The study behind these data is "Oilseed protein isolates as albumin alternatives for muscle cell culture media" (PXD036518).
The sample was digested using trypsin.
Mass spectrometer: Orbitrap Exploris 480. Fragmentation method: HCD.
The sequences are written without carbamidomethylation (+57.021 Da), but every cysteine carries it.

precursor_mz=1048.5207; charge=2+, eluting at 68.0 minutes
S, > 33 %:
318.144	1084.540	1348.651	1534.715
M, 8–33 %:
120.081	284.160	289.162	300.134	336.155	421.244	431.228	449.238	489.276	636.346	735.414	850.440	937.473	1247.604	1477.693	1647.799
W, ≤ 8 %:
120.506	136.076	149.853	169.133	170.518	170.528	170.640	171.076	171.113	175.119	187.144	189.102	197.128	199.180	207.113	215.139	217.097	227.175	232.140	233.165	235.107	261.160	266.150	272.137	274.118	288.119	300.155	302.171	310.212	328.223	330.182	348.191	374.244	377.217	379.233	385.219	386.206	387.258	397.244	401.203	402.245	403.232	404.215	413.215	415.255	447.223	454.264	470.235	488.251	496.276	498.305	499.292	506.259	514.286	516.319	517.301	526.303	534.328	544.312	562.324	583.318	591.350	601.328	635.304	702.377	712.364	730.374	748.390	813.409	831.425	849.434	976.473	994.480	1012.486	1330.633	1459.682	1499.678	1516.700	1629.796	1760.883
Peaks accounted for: 175.119 y1, 232.140 y2, 289.162 y3, 402.245 y4, 489.276 y5, 636.346 y6, 735.414 y7, 850.440 y8, 937.473 y9, 1084.540 y10, 1247.604 y11, 1348.651 y12, 1477.693 y13, 1534.715 y14, 1647.799 y15, 1760.883 y16, 235.107 b2, 336.155 b3, 449.238 b4, 562.324 b5, 748.390 b7, 849.434 b8, 272.137 y3-NH3, 385.219 y4-NH3, 1330.633 y12-H2O, 1459.682 y13-H2O, 1516.700 y14-H2O, 1629.796 y15-H2O, 217.097 b2-H2O, 318.144 b3-H2O, 431.228 b4-H2O, 544.312 b5-H2O, 601.328 b6-H2O, 730.374 b7-H2O, 831.425 b8-H2O, 994.480 b9-H2O, 207.113 a2, 421.244 a4, 534.328 a5, 171.113 int. LG, 187.144 int. TL-CO, 197.128 int. TL-H2O, 199.180 int. LL-CO, 215.139 int. TL, 227.175 int. LL, 284.160 int. STL-H2O, 288.119 int. GET, 300.155 int. LGE, 302.171 int. STL, 310.212 int. TLL-H2O, 328.223 int. TLL, 330.182 int. FSI-H2O, 348.191 int. FSI, 401.203 int. LGET, 415.255 int. STLL, 120.081 immonium F, 136.076 immonium Y
Match: FSTLLGETYFSDVFSIGGR
How sure: 0.99
Also possible: none found
Elemental formula: C97H142N22O30 | Theoretical neutral mass: 2095.0262 Da | Error: +0.3 ppm | Bond coverage: 17 of 18 | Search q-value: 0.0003 | Residues the ladder does not order: F1-S2